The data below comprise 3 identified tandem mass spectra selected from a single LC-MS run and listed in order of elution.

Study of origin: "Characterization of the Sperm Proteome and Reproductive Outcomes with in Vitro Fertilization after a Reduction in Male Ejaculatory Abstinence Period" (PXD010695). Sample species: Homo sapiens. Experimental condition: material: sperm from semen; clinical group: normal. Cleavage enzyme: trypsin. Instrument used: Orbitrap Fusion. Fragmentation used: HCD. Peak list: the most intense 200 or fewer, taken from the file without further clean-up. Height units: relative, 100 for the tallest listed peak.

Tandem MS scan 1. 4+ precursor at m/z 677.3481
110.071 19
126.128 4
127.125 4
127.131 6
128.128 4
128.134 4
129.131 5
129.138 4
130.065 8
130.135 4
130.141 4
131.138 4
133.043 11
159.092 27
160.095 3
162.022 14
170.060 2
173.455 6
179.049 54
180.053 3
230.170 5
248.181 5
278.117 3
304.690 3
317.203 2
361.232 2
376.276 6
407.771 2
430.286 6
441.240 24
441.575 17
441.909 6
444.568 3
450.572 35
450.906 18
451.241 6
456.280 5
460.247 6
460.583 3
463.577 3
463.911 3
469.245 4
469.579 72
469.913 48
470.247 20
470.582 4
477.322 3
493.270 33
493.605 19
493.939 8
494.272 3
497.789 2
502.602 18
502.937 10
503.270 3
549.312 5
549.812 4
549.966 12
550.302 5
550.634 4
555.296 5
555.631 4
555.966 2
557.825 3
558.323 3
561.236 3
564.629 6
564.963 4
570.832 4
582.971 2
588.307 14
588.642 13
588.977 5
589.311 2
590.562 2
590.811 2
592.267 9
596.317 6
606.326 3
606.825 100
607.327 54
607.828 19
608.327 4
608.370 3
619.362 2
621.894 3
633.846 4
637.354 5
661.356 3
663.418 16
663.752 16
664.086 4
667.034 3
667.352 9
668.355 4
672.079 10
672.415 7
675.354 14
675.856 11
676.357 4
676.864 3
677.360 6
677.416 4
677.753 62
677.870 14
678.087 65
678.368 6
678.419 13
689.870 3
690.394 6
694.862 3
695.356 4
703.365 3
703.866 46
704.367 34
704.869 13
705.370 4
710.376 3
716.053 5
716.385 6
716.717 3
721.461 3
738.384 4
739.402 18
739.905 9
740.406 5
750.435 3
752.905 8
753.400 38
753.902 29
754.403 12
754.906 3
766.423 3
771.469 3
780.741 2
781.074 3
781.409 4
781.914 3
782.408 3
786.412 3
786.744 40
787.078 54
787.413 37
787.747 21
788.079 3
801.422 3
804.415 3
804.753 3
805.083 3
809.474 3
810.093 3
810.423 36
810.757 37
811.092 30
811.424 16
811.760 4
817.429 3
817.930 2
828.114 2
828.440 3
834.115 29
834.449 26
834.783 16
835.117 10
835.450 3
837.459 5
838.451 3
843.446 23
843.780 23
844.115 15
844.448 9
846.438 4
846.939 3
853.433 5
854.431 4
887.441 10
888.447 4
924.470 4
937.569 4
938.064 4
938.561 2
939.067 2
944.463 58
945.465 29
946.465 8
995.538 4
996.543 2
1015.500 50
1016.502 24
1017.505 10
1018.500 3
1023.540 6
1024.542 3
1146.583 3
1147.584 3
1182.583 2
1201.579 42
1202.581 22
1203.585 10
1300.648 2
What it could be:
1) (tmt)-SIPLRDGEDHGVWAGGLRPDAVC(cam) (confidence 99%)
Precursor mass error: +3.2 ppm | Explained intensity: 66% | From protein: Tektin-1 (TEKT1, Q969V4) | Location: 396-418
Fragment assignments: [(606.825, "b9(2+)"), (469.579, "b11(3+)"), (944.463, "y9"), (179.049, "y1"), (607.327, "b9(2+) M+1"), (787.078, "b20(3+) M+1"), (1015.500, "y10"), (469.913, "b11(3+) M+1"), (703.866, "b11(2+)"), (1201.579, "y11"), (786.744, "b20(3+)"), (753.400, "b12(2+)"), (810.757, "b21(3+) M+1"), (787.413, "b20(3+) M+2"), (810.423, "b21(3+)"), (450.572, "b10(3+)"), (704.367, "b11(2+) M+1"), (811.092, "b21(3+) M+2"), (753.902, "b12(2+) M+1"), (945.465, "y9 M+1"), (159.092, "Imm-W"), (1016.502, "y10 M+1"), (843.446, "b22(3+)"), (843.780, "b22(3+) M+1"), (1202.581, "y11 M+1"), (787.747, "b20(3+) M+3"), (470.247, "b11(3+) M+2"), (607.828, "b9(2+) M+2"), (110.071, "Imm-H"), (502.602, "b12(3+)"), (450.906, "b10(3+) M+1"), (811.424, "b21(3+) M+3"), (844.115, "b22(3+) M+2"), (588.307, "b14(3+)"), (675.354, "b10(2+)"), (704.869, "b11(2+) M+2"), (588.642, "b14(3+) M+1"), (754.403, "b12(2+) M+2"), (133.043, "Imm-C(cam)"), (675.856, "b10(2+) M+1"), (502.937, "b12(3+) M+1"), (1203.585, "y11 M+2"), (887.441, "y8"), (1017.505, "y10 M+2"), (844.448, "b22(3+) M+3"), (946.465, "y9 M+2"), (451.241, "b10(3+) M+2"), (430.286, "b2"), (564.629, "b13(3+)"), (716.385, "b18(3+) M+1"), (127.131, "reporter"), (230.170, "cleaved tag"), (549.312, "b8(2+)"), (456.280, "b6(2+)"), (588.977, "b14(3+) M+2"), (716.053, "b18(3+)"), (129.131, "reporter"), (131.138, "reporter"), (128.134, "reporter"), (127.125, "reporter"), (846.438, "b13(2+)"), (129.138, "reporter"), (888.447, "y8 M+1"), (126.128, "reporter"), (128.128, "reporter"), (470.582, "b11(3+) M+3"), (608.327, "b9(2+) M+3"), (705.370, "b11(2+) M+3"), (676.357, "b10(2+) M+2"), (130.141, "reporter"), (564.963, "b13(3+) M+1"), (549.812, "b8(2+) M+1"), (695.356, "b11-NH3(2+)"), (130.135, "reporter"), (694.862, "b11-H2O(2+)"), (503.270, "b12(3+) M+2"), (1018.500, "y10 M+3"), (278.117, "y2"), (754.906, "b12(2+) M+3"), (676.864, "b10(2+) M+3"), (846.939, "b13(2+) M+1"), (160.095, "Imm-W M+1"), (716.717, "b18(3+) M+2"), (180.053, "y1 M+1"), (561.236, "y5"), (589.311, "b14(3+) M+3"), (1300.648, "y12"), (317.203, "b1")]

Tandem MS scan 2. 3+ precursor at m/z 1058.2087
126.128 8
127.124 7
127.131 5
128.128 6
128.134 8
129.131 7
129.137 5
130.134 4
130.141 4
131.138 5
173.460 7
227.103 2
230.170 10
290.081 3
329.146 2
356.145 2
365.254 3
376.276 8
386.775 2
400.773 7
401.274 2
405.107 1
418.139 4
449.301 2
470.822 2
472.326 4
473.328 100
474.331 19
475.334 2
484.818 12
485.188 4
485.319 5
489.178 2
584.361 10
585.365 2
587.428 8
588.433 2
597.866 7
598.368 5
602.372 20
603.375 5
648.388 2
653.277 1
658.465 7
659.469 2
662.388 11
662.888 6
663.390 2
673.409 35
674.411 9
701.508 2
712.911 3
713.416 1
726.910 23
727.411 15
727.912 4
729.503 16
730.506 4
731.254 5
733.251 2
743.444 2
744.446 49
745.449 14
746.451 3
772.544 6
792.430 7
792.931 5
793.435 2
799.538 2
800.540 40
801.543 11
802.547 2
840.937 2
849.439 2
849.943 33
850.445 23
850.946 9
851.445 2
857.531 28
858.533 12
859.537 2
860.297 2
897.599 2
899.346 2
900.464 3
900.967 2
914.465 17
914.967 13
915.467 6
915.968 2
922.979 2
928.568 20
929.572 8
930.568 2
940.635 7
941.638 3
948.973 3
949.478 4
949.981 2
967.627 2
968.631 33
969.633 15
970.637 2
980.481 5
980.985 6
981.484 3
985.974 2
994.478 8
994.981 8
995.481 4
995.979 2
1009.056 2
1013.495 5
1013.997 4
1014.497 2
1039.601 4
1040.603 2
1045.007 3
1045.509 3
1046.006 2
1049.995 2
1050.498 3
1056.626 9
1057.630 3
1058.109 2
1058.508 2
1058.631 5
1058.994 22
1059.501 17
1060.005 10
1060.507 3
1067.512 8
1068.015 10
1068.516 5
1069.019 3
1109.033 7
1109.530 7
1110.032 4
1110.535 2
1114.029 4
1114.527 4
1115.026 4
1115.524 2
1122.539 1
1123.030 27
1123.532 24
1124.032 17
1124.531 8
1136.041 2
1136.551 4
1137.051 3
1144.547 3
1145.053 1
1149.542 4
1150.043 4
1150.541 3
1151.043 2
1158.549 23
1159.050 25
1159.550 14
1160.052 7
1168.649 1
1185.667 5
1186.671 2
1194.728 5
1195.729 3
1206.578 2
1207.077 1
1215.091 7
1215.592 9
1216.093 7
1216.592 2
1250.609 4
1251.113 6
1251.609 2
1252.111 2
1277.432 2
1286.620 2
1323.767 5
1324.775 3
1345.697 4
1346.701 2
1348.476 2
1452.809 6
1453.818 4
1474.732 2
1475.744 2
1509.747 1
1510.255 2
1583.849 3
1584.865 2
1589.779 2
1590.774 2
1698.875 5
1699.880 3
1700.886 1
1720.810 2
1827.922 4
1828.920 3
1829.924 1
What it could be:
1) (tmt)-K(tmt)AAAPAPEEEMDEC(cam)EQALAAEPK(tmt) (confidence 99%)
Precursor mass error: +0.2 ppm | Explained intensity: 84% | From protein: Elongation factor 1-gamma (EEF1G, P26641) | Location: 253-275
Fragment assignments: [(473.328, "y2"), (744.446, "y5"), (800.540, "b4"), (673.409, "y4"), (968.631, "b6"), (849.943, "b12(2+)"), (857.531, "y6"), (1123.030, "b16(2+)"), (1159.050, "b17(2+) M+1"), (1123.532, "b16(2+) M+1"), (850.445, "b12(2+) M+1"), (726.910, "b10(2+)"), (1158.549, "b17(2+)"), (602.372, "y3"), (928.568, "y7"), (474.331, "y2 M+1"), (914.465, "b13(2+)"), (1124.032, "b16(2+) M+2"), (729.503, "b3"), (969.633, "b6 M+1"), (727.411, "b10(2+) M+1"), (745.449, "y5 M+1"), (1159.550, "b17(2+) M+2"), (914.967, "b13(2+) M+1"), (484.818, "b6(2+)"), (858.533, "y6 M+1"), (662.388, "b9(2+)"), (801.543, "b4 M+1"), (230.170, "cleaved tag"), (584.361, "y3-H2O"), (1215.592, "b18(2+) M+1"), (850.946, "b12(2+) M+2"), (674.411, "y4 M+1"), (994.981, "b14(2+) M+1"), (929.572, "y7 M+1"), (376.276, "y1"), (994.478, "b14(2+)"), (126.128, "reporter"), (587.428, "b1"), (1124.531, "b16(2+) M+3"), (128.134, "reporter"), (400.773, "b4(2+)"), (127.124, "reporter"), (1216.093, "b18(2+) M+2"), (1160.052, "b17(2+) M+3"), (129.131, "reporter"), (792.430, "b11(2+)"), (940.635, "a6"), (1215.091, "b18(2+)"), (658.465, "b2"), (597.866, "b8(2+)"), (662.888, "b9(2+) M+1"), (128.128, "reporter"), (1452.809, "b10"), (1251.113, "b19(2+) M+1"), (915.467, "b13(2+) M+2"), (772.544, "a4"), (131.138, "reporter"), (127.131, "reporter"), (485.319, "b6(2+) M+1"), (603.375, "y3 M+1"), (1194.728, "b8"), (1185.667, "y9"), (129.137, "reporter"), (731.254, "internal-PEEEMD"), (1323.767, "b9"), (792.931, "b11(2+) M+1"), (1698.875, "b12"), (598.368, "b8(2+) M+1"), (995.481, "b14(2+) M+2"), (730.506, "b3 M+1"), (1453.818, "b10 M+1"), (1150.043, "b17-H2O(2+) M+1"), (1345.697, "y10"), (130.141, "reporter"), (418.139, "internal-C(cam)EQ"), (727.912, "b10(2+) M+2"), (1827.922, "b13"), (485.188, "internal-PEEE"), (1114.527, "b16-H2O(2+) M+1"), (1039.601, "y8-NH3"), (1149.542, "b17-H2O(2+)"), (1115.026, "b16-H2O(2+) M+2"), (1114.029, "b16-H2O(2+)"), (1250.609, "b19(2+)"), (130.134, "reporter"), (1699.880, "b12 M+1"), (1583.849, "b11"), (1150.541, "b17-H2O(2+) M+2"), (1828.920, "b13 M+1"), (941.638, "a6 M+1"), (1050.498, "b15-H2O(2+) M+1"), (1324.775, "b9 M+1"), (290.081, "internal-EC(cam)"), (1195.729, "b8 M+1"), (365.254, "b3(2+)"), (746.451, "y5 M+2"), (840.937, "b12-H2O(2+)"), (356.145, "internal-PEE"), (1186.671, "y9 M+1"), (1151.043, "b17-H2O(2+) M+3"), (970.637, "b6 M+2"), (449.301, "b5(2+)"), (851.445, "b12(2+) M+3"), (1474.732, "y11"), (401.274, "b4(2+) M+1"), (1346.701, "y10 M+1"), (1589.779, "y12"), (802.547, "b4 M+2"), (915.968, "b13(2+) M+3"), (1206.578, "b18-NH3(2+)"), (1251.609, "b19(2+) M+2"), (475.334, "y2 M+2"), (897.599, "b5"), (1475.744, "y11 M+1"), (701.508, "a3"), (585.365, "y3-H2O M+1"), (995.979, "b14(2+) M+3"), (1584.865, "b11 M+1"), (663.390, "b9(2+) M+2"), (588.433, "b1 M+1"), (227.103, "internal-PE"), (1115.524, "b16-H2O(2+) M+3"), (793.435, "b11(2+) M+2"), (489.178, "internal-C(cam)EQA"), (659.469, "b2 M+1"), (930.568, "y7 M+2"), (1590.774, "y12 M+1"), (1049.995, "b15-H2O(2+)"), (1040.603, "y8-NH3 M+1"), (859.537, "y6 M+2"), (1216.592, "b18(2+) M+3"), (985.974, "b14-NH3(2+)"), (1720.810, "y13"), (1252.111, "b19(2+) M+3"), (329.146, "internal-EQA"), (1168.649, "y9-NH3"), (1829.924, "b13 M+2"), (1700.886, "b12 M+2"), (653.277, "internal-PAPEEE"), (1207.077, "b18-NH3(2+) M+1"), (405.107, "internal-DEC(cam)")]

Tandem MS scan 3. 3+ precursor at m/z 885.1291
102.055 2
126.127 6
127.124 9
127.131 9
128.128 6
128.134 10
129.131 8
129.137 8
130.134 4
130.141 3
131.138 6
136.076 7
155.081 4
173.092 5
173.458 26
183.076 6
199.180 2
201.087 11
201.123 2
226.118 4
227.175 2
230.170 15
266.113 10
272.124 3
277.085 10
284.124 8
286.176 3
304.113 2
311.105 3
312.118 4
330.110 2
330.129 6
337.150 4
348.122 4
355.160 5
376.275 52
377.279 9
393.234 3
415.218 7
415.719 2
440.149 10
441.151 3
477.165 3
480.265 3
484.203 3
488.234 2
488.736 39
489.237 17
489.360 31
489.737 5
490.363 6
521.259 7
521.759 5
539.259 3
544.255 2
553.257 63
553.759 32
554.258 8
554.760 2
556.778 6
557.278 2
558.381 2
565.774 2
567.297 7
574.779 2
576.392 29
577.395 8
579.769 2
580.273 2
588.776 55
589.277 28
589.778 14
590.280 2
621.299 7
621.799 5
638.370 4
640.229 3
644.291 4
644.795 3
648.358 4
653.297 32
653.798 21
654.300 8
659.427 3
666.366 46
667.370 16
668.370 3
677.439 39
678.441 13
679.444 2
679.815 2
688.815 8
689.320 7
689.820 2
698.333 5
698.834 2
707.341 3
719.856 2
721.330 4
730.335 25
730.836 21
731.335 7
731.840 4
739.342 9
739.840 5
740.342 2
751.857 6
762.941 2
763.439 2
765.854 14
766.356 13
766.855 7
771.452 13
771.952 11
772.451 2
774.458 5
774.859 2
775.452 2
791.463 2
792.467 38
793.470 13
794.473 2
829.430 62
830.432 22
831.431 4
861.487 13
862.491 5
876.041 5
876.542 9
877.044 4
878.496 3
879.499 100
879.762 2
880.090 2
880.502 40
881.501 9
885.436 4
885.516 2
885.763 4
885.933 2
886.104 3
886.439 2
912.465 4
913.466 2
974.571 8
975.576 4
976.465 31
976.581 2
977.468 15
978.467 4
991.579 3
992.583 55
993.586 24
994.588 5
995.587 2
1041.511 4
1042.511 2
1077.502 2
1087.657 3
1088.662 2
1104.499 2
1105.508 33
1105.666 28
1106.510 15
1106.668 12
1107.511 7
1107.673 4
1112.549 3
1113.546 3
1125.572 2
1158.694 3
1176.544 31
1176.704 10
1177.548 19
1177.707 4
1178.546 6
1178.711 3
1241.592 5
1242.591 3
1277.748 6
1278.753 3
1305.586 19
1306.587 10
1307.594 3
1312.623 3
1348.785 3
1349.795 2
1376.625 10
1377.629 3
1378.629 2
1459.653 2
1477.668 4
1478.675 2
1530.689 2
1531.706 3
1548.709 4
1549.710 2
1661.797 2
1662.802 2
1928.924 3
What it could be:
1) (tmt)-YSSVYM(ox)EAEATALLSDTSLK(tmt) (confidence 99%)
Precursor mass error: +1.7 ppm | Explained intensity: 64% | From protein: Calcium-binding tyrosine phosphorylation-regulated protein (CABYR, O75952) | Location: 374-393
Fragment assignments: [(879.499, "y6"), (829.430, "b5"), (992.583, "y7"), (376.275, "y1"), (666.366, "b4"), (880.502, "y6 M+1"), (677.439, "y4"), (792.467, "y5"), (1105.508, "b7"), (489.360, "y2"), (976.465, "b6"), (1176.544, "b8"), (576.392, "y3"), (1105.666, "y8"), (993.586, "y7 M+1"), (830.432, "b5 M+1"), (1305.586, "b9"), (1177.548, "b8 M+1"), (667.370, "b4 M+1"), (977.468, "b6 M+1"), (1106.510, "b7 M+1"), (230.170, "cleaved tag"), (793.470, "y5 M+1"), (861.487, "y6-H2O"), (678.441, "y4 M+1"), (1106.668, "y8 M+1"), (201.087, "internal-EA"), (1176.704, "y9"), (277.085, "internal-M(ox)E"), (440.149, "internal-YM(ox)E"), (1306.587, "b9 M+1"), (1376.625, "b10"), (128.134, "reporter"), (127.124, "reporter"), (377.279, "y1 M+1"), (127.131, "reporter"), (881.501, "y6 M+2"), (129.137, "reporter"), (974.571, "y7-H2O"), (577.395, "y3 M+1"), (129.131, "reporter"), (567.297, "b3"), (1107.511, "b7 M+2"), (136.076, "Imm-Y"), (1178.546, "b8 M+2"), (183.076, "internal-EA-H2O"), (490.363, "y2 M+1"), (126.127, "reporter"), (1277.748, "y10"), (131.138, "reporter"), (128.128, "reporter"), (330.129, "internal-EAE"), (994.588, "y7 M+2"), (1241.592, "b9-CH4SO"), (774.458, "y5-H2O"), (862.491, "y6-H2O M+1"), (173.092, "internal-AT"), (155.081, "internal-AT-H2O"), (1177.707, "y9 M+1"), (1107.673, "y8 M+2"), (1548.709, "b12"), (130.134, "reporter"), (975.576, "y7-H2O M+1"), (831.431, "b5 M+2"), (1041.511, "b7-CH4SO"), (912.465, "b6-CH4SO"), (978.467, "b6 M+2"), (648.358, "b4-H2O"), (312.118, "internal-EAE-H2O"), (348.122, "internal-M(ox)EA"), (1477.668, "b11"), (638.370, "a4"), (1242.591, "b9-CH4SO M+1"), (1087.657, "y8-H2O"), (480.265, "b2"), (1307.594, "b9 M+2"), (311.105, "internal-YM(ox)"), (1348.785, "y11"), (130.141, "reporter"), (286.176, "internal-TAL"), (393.234, "b1"), (1377.629, "b10 M+1"), (1113.546, "b8-CH4SO M+1"), (1158.694, "y9-H2O"), (1278.753, "y10 M+1"), (441.151, "internal-YM(ox)E M+1"), (668.370, "b4 M+2"), (1531.706, "b12-H2O M+1"), (1178.711, "y9 M+2"), (1112.549, "b8-CH4SO"), (659.427, "y4-H2O"), (272.124, "internal-AEA"), (1312.623, "b10-CH4SO"), (477.165, "internal-M(ox)EAE"), (1661.797, "b13"), (102.055, "Imm-E"), (201.123, "internal-LS"), (1088.662, "y8-H2O M+1"), (1549.710, "b12 M+1"), (1349.795, "y11 M+1"), (794.473, "y5 M+2"), (558.381, "y3-H2O"), (1530.689, "b12-H2O"), (1378.629, "b10 M+2"), (1042.511, "b7-CH4SO M+1"), (1478.675, "b11 M+1"), (976.581, "y7-H2O M+2"), (1662.802, "b13 M+1"), (227.175, "internal-LL"), (679.444, "y4 M+2"), (199.180, "internal-LL-CO"), (1459.653, "b11-H2O"), (913.466, "b6-CH4SO M+1"), (330.110, "internal-M(ox)EA-H2O"), (304.113, "internal-SDT"), (995.587, "y7 M+3")]